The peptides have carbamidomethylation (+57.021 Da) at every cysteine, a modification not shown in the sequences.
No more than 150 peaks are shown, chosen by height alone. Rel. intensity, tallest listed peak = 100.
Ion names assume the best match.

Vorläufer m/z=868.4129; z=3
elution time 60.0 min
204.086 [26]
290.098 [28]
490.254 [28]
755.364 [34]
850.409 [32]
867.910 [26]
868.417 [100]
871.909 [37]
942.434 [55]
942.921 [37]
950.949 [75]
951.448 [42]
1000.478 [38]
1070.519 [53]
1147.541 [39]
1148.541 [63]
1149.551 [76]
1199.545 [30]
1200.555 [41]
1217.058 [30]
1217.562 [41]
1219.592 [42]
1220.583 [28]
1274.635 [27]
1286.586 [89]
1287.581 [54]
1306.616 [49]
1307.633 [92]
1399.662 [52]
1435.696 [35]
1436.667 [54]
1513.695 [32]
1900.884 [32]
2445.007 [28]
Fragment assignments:
490.254 y4
755.364 y6
1070.519 y9
1199.545 y10
1286.586 y11
1399.662 y12
1513.695 y13
871.909 y15^2
1900.884 y17
950.949 y17^2
1000.478 y18^2
1217.058 y23^2
942.434 y17-NH3^2
290.098 internal-SSD
951.448 y17^2+i
1200.555 y10+i
1217.562 y23^2+i
1287.581 y11+i
Call: AVSSDSGVGTTQNLSESDIHQDIDK
Conf.: 0.90
Modified residues: none | Elemental formula: C105H171N31O46 | Theoretical neutral mass: 2602.1994 Da | Error: +6.7 ppm | Explained intensity: 51% | Cleavages seen: 11 of 24 | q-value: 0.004 | Source protein: Glutaredoxin-related protein 5, mitochondrial (RvY_03275-1, A0A1D1UMJ3) | Position in protein: 26-50 | Order not shown by the fragments: A1-V2, S3-G7, G9-T10, T11-Q12, S17-I19, H20-Q21, D22-K25

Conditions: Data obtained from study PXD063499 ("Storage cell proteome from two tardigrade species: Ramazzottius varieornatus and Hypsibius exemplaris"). Organisms in this study: Ramazzottius varieornatus and Hypsibius exemplaris. Recorded for this sample: material: storage cells; treatment: starved 48 h. Proteolysis: trypsin. Instrument = Orbitrap Exploris 480; fragmentation = HCD.